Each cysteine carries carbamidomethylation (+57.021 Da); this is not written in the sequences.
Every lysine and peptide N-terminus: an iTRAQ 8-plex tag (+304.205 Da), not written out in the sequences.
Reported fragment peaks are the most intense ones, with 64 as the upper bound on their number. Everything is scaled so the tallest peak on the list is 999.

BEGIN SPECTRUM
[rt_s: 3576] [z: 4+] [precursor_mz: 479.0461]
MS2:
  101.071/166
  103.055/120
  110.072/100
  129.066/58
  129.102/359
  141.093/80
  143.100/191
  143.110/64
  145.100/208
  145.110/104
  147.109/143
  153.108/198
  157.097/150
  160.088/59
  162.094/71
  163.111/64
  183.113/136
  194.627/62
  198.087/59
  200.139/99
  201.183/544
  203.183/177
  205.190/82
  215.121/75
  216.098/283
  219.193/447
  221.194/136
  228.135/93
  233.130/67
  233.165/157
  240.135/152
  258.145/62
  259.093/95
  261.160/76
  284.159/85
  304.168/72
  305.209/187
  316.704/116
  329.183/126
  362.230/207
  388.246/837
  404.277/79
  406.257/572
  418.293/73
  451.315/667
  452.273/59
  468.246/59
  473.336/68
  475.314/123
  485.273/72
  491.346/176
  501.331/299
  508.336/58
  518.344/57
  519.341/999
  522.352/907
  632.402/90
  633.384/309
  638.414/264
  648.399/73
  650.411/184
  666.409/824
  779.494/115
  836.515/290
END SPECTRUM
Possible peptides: {"TLFLGVTNLQAK": "99%"}
Modified residues: only the fixed ones; Molecular formula: C74[13C]14H149N21[15N]2O23; Intensity explained: 60%; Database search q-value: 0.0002; Protein: Collagen alpha-1(XIV) chain (COL14A1, Q05707); Location: 917-928; Taxon: Homo sapiens; Observed mass: 1912.155 Da; Order taken from the database: V6-L9
Explained peaks: {"101.071": "Imm-Q", "129.102": "int. GV-CO", "157.097": "int. GV", "198.087": "int. TN-H2O", "200.139": "int. NL-CO", "216.098": "int. TN", "228.135": "int. NL", "233.165": "int. LF-CO", "240.135": "int. GVT-H2O", "258.145": "int. GVT", "261.160": "int. LF", "305.209": "cleaved tag", "329.183": "int. TNL", "406.257": "b1", "451.315": "y1", "491.346": "a2", "501.331": "b2-H2O", "519.341": "b2", "522.352": "y2", "632.402": "y3-H2O", "633.384": "y3-NH3", "638.414": "a3", "648.399": "b3-H2O", "650.411": "y3", "666.409": "b3", "779.494": "b4", "836.515": "b5"}

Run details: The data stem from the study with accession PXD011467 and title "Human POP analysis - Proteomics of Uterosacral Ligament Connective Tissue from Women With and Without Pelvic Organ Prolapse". In terms of species, the sample is from Homo sapiens. Sample details: material: uterosacral ligament connective tissue. Proteins were proteolysed with trypsin. The experiment used Q Exactive as its mass spectrometer.